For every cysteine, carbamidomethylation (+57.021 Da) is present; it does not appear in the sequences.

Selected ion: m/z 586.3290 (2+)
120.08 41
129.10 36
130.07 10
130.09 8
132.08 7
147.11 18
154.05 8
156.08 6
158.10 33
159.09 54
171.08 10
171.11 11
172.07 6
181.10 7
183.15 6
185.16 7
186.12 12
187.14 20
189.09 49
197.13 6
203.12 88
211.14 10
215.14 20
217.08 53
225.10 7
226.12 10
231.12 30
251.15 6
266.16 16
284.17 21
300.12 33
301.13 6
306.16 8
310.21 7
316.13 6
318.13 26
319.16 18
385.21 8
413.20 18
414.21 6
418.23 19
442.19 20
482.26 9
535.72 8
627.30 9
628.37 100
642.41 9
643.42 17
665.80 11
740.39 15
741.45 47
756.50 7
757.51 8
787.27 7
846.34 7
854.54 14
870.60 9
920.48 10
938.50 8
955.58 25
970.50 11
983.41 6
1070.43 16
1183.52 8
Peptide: SETLLPLVGDK
Conf.: probable, 90%
Not ruled out: n/a
Modified residues: none
Chemical formula: C52H90N12O18
Monoisotopic mass: 1170.6496 Da
Precursor mass error: -5.3 ppm
Matched intensity: 44%
Cleavages seen: 8 of 10
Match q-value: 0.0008
Source protein: Sulfite reductase [NADPH] flavoprotein alpha-component (cysJ, Q8X7U1)
Position in protein: 338-348
Observed mass: 1170.643 Da
Fragment matches:
147.11 y1
319.16 y3
418.23 y4
266.16 y5++
628.37 y6
741.45 y7
854.54 y8
955.58 y9
217.08 b2
318.13 b3
129.10 y1-H2O
130.09 y1-NH3
300.12 b3-H2O
413.20 b4-H2O
189.09 a2
310.21 int(PLV)
385.21 int(LVGD)
482.26 int(PLVGD)

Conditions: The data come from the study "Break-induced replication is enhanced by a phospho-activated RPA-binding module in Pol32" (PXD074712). The study covers Escherichia coli and Saccharomyces cerevisiae. Sample conditions: material: recombinant Trx-Pol32 RBM (aa 248-264) fusion protein expressed in E. coli; treatment: in vitro kinase reaction with TAP-tagged Cdc7. Protein cleavage by trypsin. Instrument and fragmentation method: Orbitrap Exploris 480, HCD.